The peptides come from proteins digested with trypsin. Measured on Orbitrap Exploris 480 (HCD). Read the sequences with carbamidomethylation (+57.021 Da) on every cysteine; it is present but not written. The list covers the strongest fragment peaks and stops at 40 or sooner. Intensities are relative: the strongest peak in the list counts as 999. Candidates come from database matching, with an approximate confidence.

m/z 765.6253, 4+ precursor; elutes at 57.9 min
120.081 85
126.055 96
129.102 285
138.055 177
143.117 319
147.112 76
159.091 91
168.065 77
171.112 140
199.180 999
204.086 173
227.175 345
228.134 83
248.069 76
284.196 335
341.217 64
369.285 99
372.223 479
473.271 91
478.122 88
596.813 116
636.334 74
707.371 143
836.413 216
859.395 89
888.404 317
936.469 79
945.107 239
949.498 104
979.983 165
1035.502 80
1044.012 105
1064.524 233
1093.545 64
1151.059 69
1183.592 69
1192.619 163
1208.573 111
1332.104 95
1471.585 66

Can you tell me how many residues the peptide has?
Its length is 27 residues.

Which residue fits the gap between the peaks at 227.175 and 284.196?
Measured gap 57.021 versus residue mass 57.021: a match to glycine (G).

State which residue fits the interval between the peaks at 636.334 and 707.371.
The residue matching the gap of 71.037 is alanine (A), residue mass 71.037.

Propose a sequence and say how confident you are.
1. LLGLSCDDVQSHNEWIKDIEAYTPGAK (confidence 0.99)

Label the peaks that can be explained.
129.102 [y1-H2O], 143.117 [int LG-CO], 147.112 [y1], 159.091 [Imm-W], 171.112 [int LG], 199.180 [a2], 227.175 [b2], 228.134 [y5-H2O 2+], 248.069 [int SC], 284.196 [b3], 372.223 [y4], 473.271 [y5], 478.122 [int SCDD], 596.813 [y11 2+], 636.334 [y6], 707.371 [y7], 836.413 [y8], 859.395 [y22 3+], 888.404 [y23 3+], 936.469 [y16 2+], 945.107 [y25 3+], 949.498 [y9], 979.983 [y17 2+], 1035.502 [y18-NH3 2+], 1044.012 [y18 2+], 1064.524 [y10], 1093.545 [y19 2+], 1151.059 [y20 2+], 1192.619 [y11], 1208.573 [y21 2+], 1332.104 [y23 2+]

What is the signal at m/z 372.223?
The ion y4 gives the peak at m/z 372.223; it corresponds to the last 4 residues (PGAK), charge 1+.

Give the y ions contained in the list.
y1, y4, y5, y6, y7, y8, y9, y10, y11, y16, y17, y18, y19, y20, y21, y22, y23 and y25.

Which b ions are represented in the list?
b2 and b3.